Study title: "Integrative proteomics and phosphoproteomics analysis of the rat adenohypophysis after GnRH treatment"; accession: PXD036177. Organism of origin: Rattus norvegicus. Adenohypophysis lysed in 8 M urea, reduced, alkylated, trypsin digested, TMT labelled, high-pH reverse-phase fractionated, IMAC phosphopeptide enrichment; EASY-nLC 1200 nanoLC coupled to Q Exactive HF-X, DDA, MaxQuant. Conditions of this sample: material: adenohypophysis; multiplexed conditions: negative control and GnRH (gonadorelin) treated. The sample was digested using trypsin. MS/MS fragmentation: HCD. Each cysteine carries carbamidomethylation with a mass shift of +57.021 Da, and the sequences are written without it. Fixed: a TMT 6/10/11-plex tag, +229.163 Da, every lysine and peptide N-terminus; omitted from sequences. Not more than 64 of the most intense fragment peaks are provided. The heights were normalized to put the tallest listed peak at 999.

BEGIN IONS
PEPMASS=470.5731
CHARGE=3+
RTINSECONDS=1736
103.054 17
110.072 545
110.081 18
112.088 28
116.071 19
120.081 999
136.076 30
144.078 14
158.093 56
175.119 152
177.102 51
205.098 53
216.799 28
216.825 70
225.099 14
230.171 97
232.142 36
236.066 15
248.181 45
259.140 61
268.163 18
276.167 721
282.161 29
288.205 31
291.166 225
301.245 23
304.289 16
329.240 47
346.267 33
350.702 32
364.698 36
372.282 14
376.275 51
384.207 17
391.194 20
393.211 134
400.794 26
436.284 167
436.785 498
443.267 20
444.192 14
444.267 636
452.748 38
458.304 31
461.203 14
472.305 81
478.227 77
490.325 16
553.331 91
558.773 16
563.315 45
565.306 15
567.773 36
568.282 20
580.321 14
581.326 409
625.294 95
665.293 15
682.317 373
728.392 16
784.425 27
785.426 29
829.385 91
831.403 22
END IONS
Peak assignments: 175.119 (y1 +R) | 276.167 (y2 +T) | 391.194 (y3 +D) | 478.227 (y4 +S) | 625.294 (y5 +F) | 682.317 (y6 +G) | 829.385 (y7 +F) | 329.240 (b1 +V) | 444.267 (b2 +D) | 581.326 (b3 +H) | 291.166 (b3^2+) | 728.392 (b4 +F) | 364.698 (b4^2+) | 393.211 (b5^2+ +G) | 567.773 (b8^2+ +FSD) | 158.093 (y1-NH3) | 259.140 (y2-NH3) | 461.203 (y4-NH3) | 665.293 (y6-NH3) | 563.315 (b3-H2O) | 282.161 (b3-H2O^2+) | 384.207 (b5-H2O^2+) | 558.773 (b8-H2O^2+) | 301.245 (a1) | 553.331 (a3) | 177.102 (FG-CO internal) | 205.098 (FG internal) | 110.072 (immonium H) | 112.088 (immonium R-NH3) | 120.081 (immonium F) | 230.171 (intact tag)
Ranking:
#1 VDHFGFSDTR (high)
PTMs: only the fixed ones
Explained intensity: 77%
Bonds covered: 9 of 9
Precursor neutral mass: 1408.697 Da
Order not shown by the fragments: none